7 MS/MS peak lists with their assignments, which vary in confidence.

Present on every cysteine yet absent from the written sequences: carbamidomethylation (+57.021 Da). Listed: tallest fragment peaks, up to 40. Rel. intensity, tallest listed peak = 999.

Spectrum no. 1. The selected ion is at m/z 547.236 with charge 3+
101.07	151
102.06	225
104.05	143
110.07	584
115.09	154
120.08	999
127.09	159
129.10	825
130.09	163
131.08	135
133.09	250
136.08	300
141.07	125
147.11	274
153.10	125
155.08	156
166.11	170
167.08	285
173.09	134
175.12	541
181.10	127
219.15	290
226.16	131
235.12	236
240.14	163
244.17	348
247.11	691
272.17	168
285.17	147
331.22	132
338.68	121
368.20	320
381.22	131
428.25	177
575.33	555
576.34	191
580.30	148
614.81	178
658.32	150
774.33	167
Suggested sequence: RSGVS[+79.9663]QVS[+79.9663]NSM[+15.9949]RR, less likely / RSGVS[+79.9663]QVSNS[+79.9663]M[+15.9949]RR, less likely / RS[+79.9663]GVSQVSNS[+79.9663]M[+15.9949]RR, less likely / RS[+79.9663]GVSQVS[+79.9663]NSM[+15.9949]RR, less likely
The site of the modification is ambiguous.
Annotated peaks (best match):
  175.12 y1
  331.22 y2
  166.11 y2++
  244.17 b2
  226.16 b2-H2O
  235.12 b5-H3PO4++
  129.10 a1

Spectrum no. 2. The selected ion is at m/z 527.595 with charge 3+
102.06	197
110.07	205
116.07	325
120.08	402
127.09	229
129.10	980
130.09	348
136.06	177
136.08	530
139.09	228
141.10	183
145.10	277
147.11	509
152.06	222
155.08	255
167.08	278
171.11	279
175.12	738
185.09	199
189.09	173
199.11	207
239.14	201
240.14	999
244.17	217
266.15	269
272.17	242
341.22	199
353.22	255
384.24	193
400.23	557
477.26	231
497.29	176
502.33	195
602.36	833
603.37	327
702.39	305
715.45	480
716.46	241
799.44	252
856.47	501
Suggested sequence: no reliable match

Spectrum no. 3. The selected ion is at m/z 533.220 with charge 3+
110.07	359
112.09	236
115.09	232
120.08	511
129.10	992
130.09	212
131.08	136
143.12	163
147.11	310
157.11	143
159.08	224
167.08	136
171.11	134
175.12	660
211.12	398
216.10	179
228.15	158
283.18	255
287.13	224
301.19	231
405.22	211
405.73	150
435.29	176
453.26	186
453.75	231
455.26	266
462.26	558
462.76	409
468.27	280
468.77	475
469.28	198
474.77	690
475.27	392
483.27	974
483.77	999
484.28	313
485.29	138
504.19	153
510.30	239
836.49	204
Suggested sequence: no peptide assigned

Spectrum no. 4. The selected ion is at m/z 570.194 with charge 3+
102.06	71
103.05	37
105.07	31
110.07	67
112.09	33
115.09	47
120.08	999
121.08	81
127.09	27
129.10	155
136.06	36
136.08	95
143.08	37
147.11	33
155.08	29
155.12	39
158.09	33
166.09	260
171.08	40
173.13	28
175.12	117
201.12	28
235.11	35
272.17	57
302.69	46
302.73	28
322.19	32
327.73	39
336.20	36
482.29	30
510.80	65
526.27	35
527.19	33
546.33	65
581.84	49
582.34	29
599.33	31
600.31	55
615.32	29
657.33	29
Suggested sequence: unidentified

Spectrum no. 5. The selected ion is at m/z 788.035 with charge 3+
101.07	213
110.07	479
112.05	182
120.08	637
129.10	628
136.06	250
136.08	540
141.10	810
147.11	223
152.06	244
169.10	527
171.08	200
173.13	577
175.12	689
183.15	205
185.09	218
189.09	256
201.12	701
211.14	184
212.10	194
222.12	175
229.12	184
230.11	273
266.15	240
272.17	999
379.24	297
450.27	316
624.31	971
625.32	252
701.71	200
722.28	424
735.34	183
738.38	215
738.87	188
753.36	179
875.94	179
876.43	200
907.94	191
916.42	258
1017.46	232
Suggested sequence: APPLAPPGSGRPSTRQSM[+15.9949]DTS[+79.9663]R, less likely / APPLAPPGSGRPSTRQS[+79.9663]M[+15.9949]DTSR, less likely / APPLAPPGSGRPS[+79.9663]TRQSM[+15.9949]DTSR, less likely / APPLAPPGSGRPSTRQSM[+15.9949]DT[+79.9663]SR, less likely
The site of the modification is ambiguous.
Annotated peaks (best match):
  175.12 y1
  222.12 y3++
  169.10 b2
  266.15 b3
  379.24 b4
  450.27 b5
  722.28 b15++
  173.13 y3-H3PO4++
  738.87 y13-H3PO4++
  907.94 y17-H3PO4++
  141.10 a2

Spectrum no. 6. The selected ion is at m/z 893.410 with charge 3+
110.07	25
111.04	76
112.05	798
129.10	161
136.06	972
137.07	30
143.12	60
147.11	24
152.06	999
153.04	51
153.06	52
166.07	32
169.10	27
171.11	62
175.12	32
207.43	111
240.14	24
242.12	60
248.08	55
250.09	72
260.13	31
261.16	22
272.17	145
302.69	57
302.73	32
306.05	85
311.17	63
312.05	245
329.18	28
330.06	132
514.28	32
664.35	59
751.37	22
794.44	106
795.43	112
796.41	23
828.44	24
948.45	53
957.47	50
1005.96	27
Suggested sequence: unidentified

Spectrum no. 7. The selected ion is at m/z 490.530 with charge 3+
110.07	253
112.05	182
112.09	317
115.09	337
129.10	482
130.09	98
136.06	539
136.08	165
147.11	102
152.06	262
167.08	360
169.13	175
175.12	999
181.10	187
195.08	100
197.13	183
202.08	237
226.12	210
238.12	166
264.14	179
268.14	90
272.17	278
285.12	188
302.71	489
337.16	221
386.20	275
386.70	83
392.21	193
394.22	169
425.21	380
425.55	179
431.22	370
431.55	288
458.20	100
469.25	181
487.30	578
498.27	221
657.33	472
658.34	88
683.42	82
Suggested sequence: no reliable match

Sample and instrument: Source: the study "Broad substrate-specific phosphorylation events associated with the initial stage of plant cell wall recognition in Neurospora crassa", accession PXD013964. The sample under study is from Neurospora crassa. These spectra were measured on Q Exactive. Expect fragment mass errors of up to 0.5 m/z.